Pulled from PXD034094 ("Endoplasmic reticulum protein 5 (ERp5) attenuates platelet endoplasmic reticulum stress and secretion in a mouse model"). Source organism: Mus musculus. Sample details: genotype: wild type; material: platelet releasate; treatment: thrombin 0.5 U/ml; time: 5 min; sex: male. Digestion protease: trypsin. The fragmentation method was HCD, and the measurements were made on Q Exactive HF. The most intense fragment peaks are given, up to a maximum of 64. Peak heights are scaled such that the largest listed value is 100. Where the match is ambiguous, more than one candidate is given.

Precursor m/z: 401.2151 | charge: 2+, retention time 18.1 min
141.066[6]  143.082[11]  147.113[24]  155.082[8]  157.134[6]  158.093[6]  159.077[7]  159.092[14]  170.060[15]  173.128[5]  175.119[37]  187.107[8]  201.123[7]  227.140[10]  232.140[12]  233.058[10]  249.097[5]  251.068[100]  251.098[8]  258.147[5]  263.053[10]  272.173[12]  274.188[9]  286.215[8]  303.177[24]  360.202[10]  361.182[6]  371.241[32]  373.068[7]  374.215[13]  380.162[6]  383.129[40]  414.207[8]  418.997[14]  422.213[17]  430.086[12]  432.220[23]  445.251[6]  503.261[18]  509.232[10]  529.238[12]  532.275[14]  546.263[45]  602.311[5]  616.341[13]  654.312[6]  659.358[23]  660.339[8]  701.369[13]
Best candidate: AALNAEGR
Estimated confidence: 99%
PTMs: none | Molecular formula: C32H56N12O12 | Error: +2.0 ppm | Backbone bonds with an ion: 6 of 7 | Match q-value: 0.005 | Organism: Mus musculus | Neutral mass: 800.416 Da
Identified fragments: 143.08 [b2], 158.09 [y1-NH3], 175.12 [y1], 232.14 [y2], 361.18 [y3], 414.21 [y4-H2O], 432.22 [y4], 529.24 [y5-NH3], 546.26 [y5]